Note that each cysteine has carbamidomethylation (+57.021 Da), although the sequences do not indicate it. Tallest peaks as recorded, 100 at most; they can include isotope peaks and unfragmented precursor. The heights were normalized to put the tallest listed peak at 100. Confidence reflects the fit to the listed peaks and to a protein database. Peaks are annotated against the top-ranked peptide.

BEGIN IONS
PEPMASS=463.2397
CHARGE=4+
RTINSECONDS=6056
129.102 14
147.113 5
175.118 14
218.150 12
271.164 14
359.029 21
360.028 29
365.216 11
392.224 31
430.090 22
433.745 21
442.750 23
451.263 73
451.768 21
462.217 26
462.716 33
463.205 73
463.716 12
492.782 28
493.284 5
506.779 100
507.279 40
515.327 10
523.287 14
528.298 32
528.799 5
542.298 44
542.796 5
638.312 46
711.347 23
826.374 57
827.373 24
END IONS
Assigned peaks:
147.113: y1+ +K
218.150: y2+ +A
365.216: y3+ +F
523.287: y5+ +GT
638.312: y6+ +D
271.164: b4++
392.224: b6++ +LE
442.750: b7++ +T
506.779: b8++ +Q
542.298: b9++ +A
129.102: y1-H2O+
433.745: b7-H2O++
507.279: b8++ iso1
542.796: b9++ iso1
Matches:
1. RLRDLETQAEDGTFAK, 99%
Modified residues: none; Calculated mass: 1848.9330 Da; Precursor mass error: -1.8 ppm; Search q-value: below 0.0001; Order not shown by the fragments: R1-D4, L5-E6, G12-T13

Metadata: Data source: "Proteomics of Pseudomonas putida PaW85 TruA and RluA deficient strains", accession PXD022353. The sample is from Pseudomonas putida KT2440. Conditions of this sample: strain: PaW85 (KT2440 isogenic); material: whole cells; genotype: truA deletion; medium: M9 glucose + casamino acids; time: mid-log phase. Protease for the digest: trypsin. MS used: LTQ Orbitrap XL.